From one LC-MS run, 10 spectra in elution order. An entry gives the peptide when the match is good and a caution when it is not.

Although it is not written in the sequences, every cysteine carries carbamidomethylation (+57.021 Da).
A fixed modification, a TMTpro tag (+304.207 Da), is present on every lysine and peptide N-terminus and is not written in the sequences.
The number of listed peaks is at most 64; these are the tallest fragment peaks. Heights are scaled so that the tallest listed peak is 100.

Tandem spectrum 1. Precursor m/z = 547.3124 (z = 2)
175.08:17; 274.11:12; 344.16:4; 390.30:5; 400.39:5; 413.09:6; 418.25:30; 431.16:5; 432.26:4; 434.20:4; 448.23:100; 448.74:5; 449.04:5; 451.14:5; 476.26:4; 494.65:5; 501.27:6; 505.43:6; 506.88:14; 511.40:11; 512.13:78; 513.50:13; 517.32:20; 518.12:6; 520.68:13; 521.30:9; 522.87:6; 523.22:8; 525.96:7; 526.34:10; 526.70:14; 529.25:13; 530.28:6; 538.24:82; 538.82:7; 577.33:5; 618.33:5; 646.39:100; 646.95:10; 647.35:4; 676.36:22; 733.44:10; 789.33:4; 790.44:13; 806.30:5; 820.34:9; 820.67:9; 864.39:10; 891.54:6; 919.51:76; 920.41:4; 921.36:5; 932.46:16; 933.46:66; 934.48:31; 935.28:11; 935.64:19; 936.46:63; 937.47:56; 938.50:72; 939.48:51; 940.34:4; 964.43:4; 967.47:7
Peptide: LVESGER
Reliability: high, 99%
Calculated mass: 1092.6100 Da
Error: +0.2 ppm
Intensity explained: 41%
Bonds covered: 6 of 6
Protein match: Zinc carboxypeptidase (KY5_1872c, A0A291Q522)
Order taken from the database: none
Marked peaks: 175.08 [y1], 344.16 [y3-NH3], 390.30 [a1], 418.25 [b1], 431.16 [y4-NH3], 448.23 [y4], 517.32 [b2], 538.24 [precursor-H2O^2], 577.33 [y5], 618.33 [a3], 646.39 [b3], 676.36 [y6], 733.44 [b4], 790.44 [b5], 891.54 [a6], 919.51 [b6], 920.41 [b6+i]

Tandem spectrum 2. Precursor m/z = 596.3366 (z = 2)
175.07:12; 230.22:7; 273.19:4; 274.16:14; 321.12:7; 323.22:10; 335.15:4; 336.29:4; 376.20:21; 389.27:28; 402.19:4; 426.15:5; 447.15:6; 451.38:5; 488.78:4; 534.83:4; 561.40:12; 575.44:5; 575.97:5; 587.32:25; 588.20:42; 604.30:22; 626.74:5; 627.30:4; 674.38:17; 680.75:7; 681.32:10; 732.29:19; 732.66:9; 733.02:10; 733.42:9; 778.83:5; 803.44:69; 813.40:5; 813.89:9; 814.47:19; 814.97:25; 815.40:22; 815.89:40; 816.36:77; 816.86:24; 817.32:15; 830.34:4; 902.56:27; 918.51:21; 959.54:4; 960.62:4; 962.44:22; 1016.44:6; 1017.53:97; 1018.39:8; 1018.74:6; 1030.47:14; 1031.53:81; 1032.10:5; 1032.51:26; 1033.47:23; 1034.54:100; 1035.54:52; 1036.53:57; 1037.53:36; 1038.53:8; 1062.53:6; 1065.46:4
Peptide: AANIEVDR
Reliability: high, 99%
Calculated mass: 1190.6580 Da
Error: +0.6 ppm
Intensity explained: 35%
Bonds covered: 7 of 7
Protein match: Large ribosomal subunit protein bL20 (rplT, A0A291Q4I2)
Order taken from the database: none
Marked peaks: 175.07 [y1], 273.19 [y2-NH3], 376.20 [b1], 389.27 [y3], 447.15 [b2], 561.40 [b3], 587.32 [precursor-H2O^2], 588.20 [precursor-NH3^2], 674.38 [b4], 803.44 [b5], 816.36 [y7], 902.56 [b6], 1017.53 [b7], 1018.39 [b7+i]

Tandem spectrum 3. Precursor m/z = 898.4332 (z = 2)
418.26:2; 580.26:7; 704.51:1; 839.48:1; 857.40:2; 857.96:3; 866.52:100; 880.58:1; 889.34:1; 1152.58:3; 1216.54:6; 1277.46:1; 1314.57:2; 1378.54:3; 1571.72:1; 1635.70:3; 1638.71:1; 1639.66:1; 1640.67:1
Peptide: LTNAYM[Oxidation]SDAYNGR
Reliability: fairly high, 90%
Calculated mass: 1794.8531 Da
Error: -0.7 ppm
Intensity explained: 14%
Bonds covered: 3 of 12
Protein match: Oligopeptide ABC transporter, periplasmic oligopeptide-binding protein OppA (KY5_5630, A0A291QGG7)
Order taken from the database: N3-D8, A9-R13
Marked peaks: 418.26 [b1], 580.26 [y5], 839.48 [a5], 1216.54 [b8], 1277.46 [y11], 1378.54 [y12]

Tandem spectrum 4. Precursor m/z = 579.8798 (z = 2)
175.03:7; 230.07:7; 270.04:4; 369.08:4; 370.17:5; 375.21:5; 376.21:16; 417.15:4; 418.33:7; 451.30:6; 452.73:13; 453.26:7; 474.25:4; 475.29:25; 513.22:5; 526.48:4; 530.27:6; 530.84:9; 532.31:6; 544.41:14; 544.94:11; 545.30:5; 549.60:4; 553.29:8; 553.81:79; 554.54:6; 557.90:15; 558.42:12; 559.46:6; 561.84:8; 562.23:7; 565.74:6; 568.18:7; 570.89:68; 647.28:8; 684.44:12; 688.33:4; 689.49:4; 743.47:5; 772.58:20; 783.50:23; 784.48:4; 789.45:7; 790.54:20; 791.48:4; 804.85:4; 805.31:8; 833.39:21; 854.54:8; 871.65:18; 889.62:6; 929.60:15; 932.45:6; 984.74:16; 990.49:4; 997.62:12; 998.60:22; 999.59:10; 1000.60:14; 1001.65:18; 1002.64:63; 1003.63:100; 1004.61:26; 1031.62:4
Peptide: AVTPVVIR
Reliability: high, 98%
Calculated mass: 1157.7457 Da
Error: -0.5 ppm
Intensity explained: 26%
Bonds covered: 5 of 7
Protein match: Acetoin dehydrogenase E1 component beta-subunit (KY5_1918c, A0A291Q603)
Order taken from the database: T3-V5
Marked peaks: 175.03 [y1], 370.17 [y3-NH3], 376.21 [b1], 475.29 [b2], 558.42 [b3-H2O], 559.46 [b3-H2O+i], 570.89 [precursor-H2O^2], 684.44 [y6], 772.58 [b5], 783.50 [y7], 784.48 [y7+i], 871.65 [b6], 984.74 [b7]

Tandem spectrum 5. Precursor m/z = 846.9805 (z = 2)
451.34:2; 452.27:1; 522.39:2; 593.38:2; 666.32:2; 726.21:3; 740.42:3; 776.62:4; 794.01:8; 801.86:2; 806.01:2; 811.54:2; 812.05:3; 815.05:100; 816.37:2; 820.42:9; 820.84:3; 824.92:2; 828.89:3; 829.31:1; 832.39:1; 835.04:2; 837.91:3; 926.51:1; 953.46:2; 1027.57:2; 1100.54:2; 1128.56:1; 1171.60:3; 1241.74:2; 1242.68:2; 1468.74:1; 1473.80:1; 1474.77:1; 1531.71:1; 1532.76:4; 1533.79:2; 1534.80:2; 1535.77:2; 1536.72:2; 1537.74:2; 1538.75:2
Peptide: M[Oxidation]LTTGEFAAK
Reliability: fairly high, 90%
Calculated mass: 1691.9413 Da
Error: +3.0 ppm
Intensity explained: 11%
Bonds covered: 5 of 9
Protein match: Sugar ABC transporter, sugar-binding protein (KY5_1999c, A0A291Q6B2)
Order taken from the database: L2-E6
Marked peaks: 451.34 [y1], 522.39 [y2], 593.38 [y3], 740.42 [y4], 837.91 [precursor-H2O^2], 953.46 [b6], 1100.54 [b7], 1171.60 [b8], 1241.74 [y9], 1242.68 [b9]

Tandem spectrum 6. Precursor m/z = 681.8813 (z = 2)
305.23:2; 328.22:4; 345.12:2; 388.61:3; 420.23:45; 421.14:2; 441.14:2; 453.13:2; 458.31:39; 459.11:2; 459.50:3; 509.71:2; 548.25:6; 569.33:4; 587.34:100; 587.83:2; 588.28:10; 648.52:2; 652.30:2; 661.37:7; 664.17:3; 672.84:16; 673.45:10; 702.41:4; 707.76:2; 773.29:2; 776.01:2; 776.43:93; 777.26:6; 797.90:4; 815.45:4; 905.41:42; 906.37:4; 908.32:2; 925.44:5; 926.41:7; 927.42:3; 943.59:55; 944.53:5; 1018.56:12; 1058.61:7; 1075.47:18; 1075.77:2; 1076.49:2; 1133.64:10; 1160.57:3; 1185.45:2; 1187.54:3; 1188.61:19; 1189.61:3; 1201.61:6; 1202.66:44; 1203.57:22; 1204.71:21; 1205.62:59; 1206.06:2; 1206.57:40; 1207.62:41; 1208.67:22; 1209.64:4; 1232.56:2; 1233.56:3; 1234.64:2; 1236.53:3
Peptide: DQLDELGIR
Reliability: high, 99%
Calculated mass: 1361.7475 Da
Error: +0.4 ppm
Intensity explained: 60%
Bonds covered: 8 of 8
Order taken from the database: none
Marked peaks: 328.22 [y3-NH3], 345.12 [y3], 420.23 [b1], 421.14 [b1+i], 458.31 [y4], 459.11 [y4+i], 548.25 [b2], 569.33 [y5-H2O], 587.34 [y5], 661.37 [b3], 672.84 [precursor-H2O^2], 702.41 [y6], 776.43 [b4], 777.26 [b4+i], 815.45 [y7], 905.41 [b5], 906.37 [b5+i], 925.44 [y8-H2O], 926.41 [y8-NH3], 927.42 [y8-NH3+i], 943.59 [y8], 944.53 [y8+i], 1018.56 [b6], 1058.61 [b7-NH3], 1075.47 [b7], 1188.61 [b8], 1189.61 [b8+i]

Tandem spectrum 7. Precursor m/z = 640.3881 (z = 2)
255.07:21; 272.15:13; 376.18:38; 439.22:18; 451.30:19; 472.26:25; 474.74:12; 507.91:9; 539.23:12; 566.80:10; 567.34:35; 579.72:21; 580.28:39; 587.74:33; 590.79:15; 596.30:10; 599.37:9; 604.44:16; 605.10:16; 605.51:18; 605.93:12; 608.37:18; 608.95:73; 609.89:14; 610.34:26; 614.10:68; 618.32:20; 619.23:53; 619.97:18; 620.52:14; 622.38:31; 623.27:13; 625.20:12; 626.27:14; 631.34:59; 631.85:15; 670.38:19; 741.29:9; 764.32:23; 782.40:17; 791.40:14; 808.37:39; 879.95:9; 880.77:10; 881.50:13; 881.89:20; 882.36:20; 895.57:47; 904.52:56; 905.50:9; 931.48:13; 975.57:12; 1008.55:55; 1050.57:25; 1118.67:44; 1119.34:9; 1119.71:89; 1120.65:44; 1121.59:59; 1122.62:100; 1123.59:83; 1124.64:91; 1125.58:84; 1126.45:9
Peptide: AYAATLLPR
Reliability: high, 99%
Calculated mass: 1278.7621 Da
Error: -0.3 ppm
Intensity explained: 19%
Bonds covered: 7 of 8
Protein match: HipA-like kinase domain-containing protein (KY5_1082c, A0A291Q2W2)
Order taken from the database: P8-R9
Marked peaks: 272.15 [y2], 376.18 [b1], 539.23 [b2], 599.37 [y5], 610.34 [b3], 631.34 [precursor-H2O^2], 670.38 [y6], 782.40 [b5], 895.57 [b6], 904.52 [y8], 905.50 [y8+i], 1008.55 [b7]

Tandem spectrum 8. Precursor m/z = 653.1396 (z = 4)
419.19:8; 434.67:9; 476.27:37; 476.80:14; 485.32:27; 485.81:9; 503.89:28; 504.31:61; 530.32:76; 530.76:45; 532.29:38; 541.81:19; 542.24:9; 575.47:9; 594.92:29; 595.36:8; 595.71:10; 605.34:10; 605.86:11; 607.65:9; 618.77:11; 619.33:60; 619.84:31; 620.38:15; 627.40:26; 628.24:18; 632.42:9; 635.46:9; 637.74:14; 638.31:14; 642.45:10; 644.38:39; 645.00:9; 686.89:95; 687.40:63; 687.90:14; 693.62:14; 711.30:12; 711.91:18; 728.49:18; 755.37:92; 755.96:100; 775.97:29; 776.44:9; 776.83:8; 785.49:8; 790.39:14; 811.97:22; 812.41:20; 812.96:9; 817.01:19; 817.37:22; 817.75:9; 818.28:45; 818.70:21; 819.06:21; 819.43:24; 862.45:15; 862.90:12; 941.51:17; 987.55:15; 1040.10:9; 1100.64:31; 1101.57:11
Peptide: NIPVGTTLHAIELRPGGGAK
Reliability: low, 50%
Also possible: NIPVGTTIHAIELRPGGGAK, low, 50%
These differ only by I and L, which have the same mass.
Marked peaks, taking the likeliest candidate: 419.19 [b1], 530.32 [y8^2], 532.29 [b2], 619.84 [b9^2], 686.89 [y11^2], 693.62 [y5 or y18^3], 728.49 [b4], 755.37 [y12^2], 775.97 [b12^2], 785.49 [b5], 790.39 [y6], 811.97 [y13^2], 862.45 [y14^2], 941.51 [y16^2], 987.55 [b7 or b16^2], 1100.64 [b8], 1101.57 [b8+i]

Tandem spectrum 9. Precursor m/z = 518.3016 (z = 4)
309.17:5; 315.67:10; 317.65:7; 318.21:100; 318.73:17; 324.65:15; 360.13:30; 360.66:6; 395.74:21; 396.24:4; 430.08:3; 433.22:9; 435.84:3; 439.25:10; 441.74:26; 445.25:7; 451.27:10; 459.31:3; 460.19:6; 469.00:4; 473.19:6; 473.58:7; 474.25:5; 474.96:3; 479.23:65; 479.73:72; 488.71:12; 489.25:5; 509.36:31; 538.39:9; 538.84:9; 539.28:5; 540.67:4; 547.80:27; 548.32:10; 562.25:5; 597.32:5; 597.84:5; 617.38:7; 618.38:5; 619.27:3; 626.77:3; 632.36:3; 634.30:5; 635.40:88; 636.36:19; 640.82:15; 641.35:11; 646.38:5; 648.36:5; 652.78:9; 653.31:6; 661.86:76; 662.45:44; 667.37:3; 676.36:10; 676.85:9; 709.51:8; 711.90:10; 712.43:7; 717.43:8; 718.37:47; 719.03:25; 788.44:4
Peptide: QSQAASVFQALPSK
Reliability: high, 99%
Calculated mass: 2069.1766 Da
Error: +0.3 ppm
Intensity explained: 52%
Bonds covered: 9 of 13
Protein match: Large ribosomal subunit protein uL10 (rplJ, A0A291QDV6)
Order taken from the database: S2-Q3, S6-V7, F8-A10
Marked peaks: 318.21 [y3^2], 433.22 [b1], 451.27 [y1], 479.73 [b7-H2O^2], 488.71 [b7^2], 538.39 [y2], 547.80 [y7^2], 635.40 [y3], 636.36 [y3+i], 640.82 [y9^2], 648.36 [b3], 652.78 [b10-H2O^2], 661.86 [b10^2], 676.36 [y10^2], 709.51 [b11-H2O^2], 711.90 [y11^2], 718.37 [b11^2]

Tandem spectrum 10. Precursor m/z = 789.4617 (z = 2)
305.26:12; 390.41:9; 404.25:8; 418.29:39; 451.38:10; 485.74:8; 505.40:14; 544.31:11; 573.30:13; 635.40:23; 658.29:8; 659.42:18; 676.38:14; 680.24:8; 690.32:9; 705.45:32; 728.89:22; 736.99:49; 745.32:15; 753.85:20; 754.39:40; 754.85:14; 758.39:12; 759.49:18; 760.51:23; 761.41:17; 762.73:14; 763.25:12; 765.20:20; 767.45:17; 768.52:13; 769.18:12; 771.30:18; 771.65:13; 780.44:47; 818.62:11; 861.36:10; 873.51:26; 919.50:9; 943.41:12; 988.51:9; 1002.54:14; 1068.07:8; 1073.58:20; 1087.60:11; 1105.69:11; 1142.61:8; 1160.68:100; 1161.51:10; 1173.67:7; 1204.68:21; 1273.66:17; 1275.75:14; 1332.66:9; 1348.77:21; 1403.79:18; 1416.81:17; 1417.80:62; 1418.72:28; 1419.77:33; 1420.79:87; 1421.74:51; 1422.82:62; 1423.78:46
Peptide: LSAELTSVVAGAR
Reliability: high, 99%
Calculated mass: 1576.9109 Da
Error: -1.3 ppm
Intensity explained: 34%
Bonds covered: 11 of 12
Protein match: Peptidase (KY5_1093c, A0A291Q2Z9)
Order taken from the database: S7-V8
Marked peaks: 390.41 [a1], 418.29 [b1], 505.40 [b2], 659.42 [y7], 705.45 [b4], 760.51 [y8], 780.44 [precursor-H2O^2], 818.62 [b5], 873.51 [y9], 919.50 [b6], 988.51 [b7-H2O], 1002.54 [y10], 1073.58 [y11], 1087.60 [b8-H2O], 1105.69 [b8], 1142.61 [y12-H2O], 1160.68 [y12], 1161.51 [y12+i], 1204.68 [b9], 1275.75 [b10], 1332.66 [b11], 1403.79 [b12]

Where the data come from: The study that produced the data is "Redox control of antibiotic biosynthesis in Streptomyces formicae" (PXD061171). The sample was obtained from Streptomyces formicae. The study examines how the formicamycin biosynthetic gene cluster in Streptomyces formicae is regulated by its pathway-specific regulators, including the redox-sensitive MarR-family repressor ForJ. Whole-cell proteomics compared wild type with a forJ deletion mutant grown on solid medium, using TMT16plex multiplexing with high-pH reversed-phase fractionation. Sample details: material: whole-cell biomass; medium: SFM agar; time: 5 days growth. The peptides come from proteins digested with trypsin. Fragmentation was carried out by CID, with Orbitrap Eclipse as the instrument. Fragment tolerance: 0.5 m/z.